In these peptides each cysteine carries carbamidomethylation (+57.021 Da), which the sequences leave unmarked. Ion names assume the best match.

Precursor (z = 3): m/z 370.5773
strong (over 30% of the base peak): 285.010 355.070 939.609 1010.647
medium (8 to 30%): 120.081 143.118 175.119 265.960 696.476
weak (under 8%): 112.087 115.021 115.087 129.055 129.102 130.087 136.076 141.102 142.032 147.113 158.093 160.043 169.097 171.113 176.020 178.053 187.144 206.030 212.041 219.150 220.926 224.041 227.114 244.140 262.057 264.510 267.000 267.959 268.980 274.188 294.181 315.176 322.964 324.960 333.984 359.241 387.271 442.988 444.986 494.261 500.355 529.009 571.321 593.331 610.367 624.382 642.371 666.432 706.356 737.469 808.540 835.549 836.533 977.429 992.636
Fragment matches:
mz,ion
112.087,immonium R-NH3
143.118,a2
158.093,y1-NH3
171.113,b2
175.119,y1
244.140,internal SR
274.188,y2
315.176,internal ASR
387.271,y3
500.355,y4
610.367,b6
696.476,y6
808.540,a8
835.549,y7-NH3
836.533,b8
939.609,y8
992.636,y9-H2O
1010.647,y9
Peptide: VASRPVLLVR - confident, 99%
Molecular formula: C50H92N16O12 | Monoisotopic mass: 1108.7081 Da | Explained intensity: 50% | Bond coverage: 7 of 9

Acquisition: Proteolysis was carried out with trypsin. Multiply charged fragments may be listed at their singly charged m/z, since the data were charge-deconvoluted.